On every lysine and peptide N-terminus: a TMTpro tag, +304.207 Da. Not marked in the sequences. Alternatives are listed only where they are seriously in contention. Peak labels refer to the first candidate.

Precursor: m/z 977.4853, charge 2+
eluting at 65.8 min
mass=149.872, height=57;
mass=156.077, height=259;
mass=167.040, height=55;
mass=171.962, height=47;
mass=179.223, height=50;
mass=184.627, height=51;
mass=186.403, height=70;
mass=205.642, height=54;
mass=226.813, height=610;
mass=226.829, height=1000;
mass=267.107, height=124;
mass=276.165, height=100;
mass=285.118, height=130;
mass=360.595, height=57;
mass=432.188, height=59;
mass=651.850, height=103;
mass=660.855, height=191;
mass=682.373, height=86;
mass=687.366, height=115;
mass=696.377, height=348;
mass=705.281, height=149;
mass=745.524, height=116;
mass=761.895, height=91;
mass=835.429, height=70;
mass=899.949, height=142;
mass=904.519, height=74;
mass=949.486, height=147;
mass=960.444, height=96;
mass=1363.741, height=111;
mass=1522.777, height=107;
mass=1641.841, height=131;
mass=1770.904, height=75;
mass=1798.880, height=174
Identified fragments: 156.08 is y1 +H, 285.12 is y2 +E, 432.19 is y3 +F, 904.52 is b5, 660.86 is b9^2, 696.38 is b10^2 +A, 1522.78 is b11 +M, 761.90 is b11^2, 835.43 is b12^2 +F, 1798.88 is b13 +E, 899.95 is b13^2, 267.11 is y2-H2O, 651.85 is b9-H2O^2, 687.37 is b10-H2O^2, 1770.90 is a13
Peptide candidates:
* RISNEESISAMFEH: 0.90
Formula: C77[13C]7H133N21[15N]2O28S; Calculated monoisotopic mass: 1952.9587 Da; Intensity explained: 41%; Cleavages seen: 6 of 13; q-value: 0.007; Residues the ladder does not order: R1-E5, E6-S9

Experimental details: The digest was prepared with trypsin. Spectra from Orbitrap Fusion Lumos.